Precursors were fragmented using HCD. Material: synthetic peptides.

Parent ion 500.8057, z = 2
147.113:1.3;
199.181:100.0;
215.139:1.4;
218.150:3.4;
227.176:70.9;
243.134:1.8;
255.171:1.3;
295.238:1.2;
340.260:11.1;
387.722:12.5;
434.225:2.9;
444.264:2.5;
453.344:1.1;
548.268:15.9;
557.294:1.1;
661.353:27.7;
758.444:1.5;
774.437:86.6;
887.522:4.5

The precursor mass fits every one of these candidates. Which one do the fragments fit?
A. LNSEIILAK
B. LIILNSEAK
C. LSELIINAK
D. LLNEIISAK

LIILNSEAK, choice B. Matched b and y ions by option: 5 for A, 12 for B, 4 for C and 7 for D.

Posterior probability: 99%
Fragment annotation:
y1+ 147.11
y2+ 218.15
y4+ 434.23
y5+ 548.27
y6+ 661.35
y7+ 774.44
y7++ 387.72
y8+ 887.52
y8++ 444.26
b2+ 227.18
b3+ 340.26
b4+ 453.34
a2+ 199.18